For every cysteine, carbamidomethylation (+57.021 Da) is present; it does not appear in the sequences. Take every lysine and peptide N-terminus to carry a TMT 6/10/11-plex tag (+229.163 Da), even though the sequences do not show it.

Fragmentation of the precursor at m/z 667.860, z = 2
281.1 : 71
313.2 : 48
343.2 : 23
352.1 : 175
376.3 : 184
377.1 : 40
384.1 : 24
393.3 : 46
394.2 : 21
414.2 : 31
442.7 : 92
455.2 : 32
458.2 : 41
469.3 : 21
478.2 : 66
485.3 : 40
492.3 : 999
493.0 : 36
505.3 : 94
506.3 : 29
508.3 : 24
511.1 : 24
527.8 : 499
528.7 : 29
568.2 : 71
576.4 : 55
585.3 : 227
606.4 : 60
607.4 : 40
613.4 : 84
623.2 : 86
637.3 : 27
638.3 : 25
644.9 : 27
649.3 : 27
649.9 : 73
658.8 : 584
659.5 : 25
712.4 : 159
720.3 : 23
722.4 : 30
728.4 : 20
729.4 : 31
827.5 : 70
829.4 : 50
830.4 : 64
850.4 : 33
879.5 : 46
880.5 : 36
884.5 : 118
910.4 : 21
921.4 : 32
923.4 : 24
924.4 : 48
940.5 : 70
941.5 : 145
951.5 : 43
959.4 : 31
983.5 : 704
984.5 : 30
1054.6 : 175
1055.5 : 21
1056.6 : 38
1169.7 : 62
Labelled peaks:
  983.5 b8
  658.8 prec-H2O^2+
  585.3 a4
  1054.6 b9
  352.1 y3
  712.4 b5
  884.5 b7
  623.2 y6
  613.4 b4
  281.1 y2
  827.5 b6
  1169.7 b10
  485.3 b3
  850.4 y8
  921.4 y9
  414.2 b2
  722.4 y7
  984.5 b8 13C
  508.3 y5
  1055.5 b9 13C
Rank 1: ALAQVDGVADF (very high)
Modified residues: only the fixed ones | Backbone bonds with an ion: 9 of 10 | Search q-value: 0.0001 | From protein: Oxygen-dependent coproporphyrinogen-III oxidase, mitochondrial (Cpox, Q3B7D0) | Protein's organism: Rattus norvegicus | Measured neutral mass: 1333.705 Da | Order not shown by the fragments: A1-L2

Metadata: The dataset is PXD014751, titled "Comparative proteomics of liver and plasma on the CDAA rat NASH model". Source organism: Rattus norvegicus. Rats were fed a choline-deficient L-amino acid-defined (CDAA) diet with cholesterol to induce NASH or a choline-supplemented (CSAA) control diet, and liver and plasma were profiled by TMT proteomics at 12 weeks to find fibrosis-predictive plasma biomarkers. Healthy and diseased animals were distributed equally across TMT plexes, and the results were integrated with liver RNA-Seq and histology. Sample details: strain: Han Wistar (RjHan:WI); time: 12 weeks on diet; diet: CDAA and CSAA animals mixed in one TMT plex. Protease for the digest: trypsin. Tandem mass spectra were obtained on Orbitrap Fusion Lumos by means of CID fragmentation. MS2 resolution: low (0.5 m/z tolerance).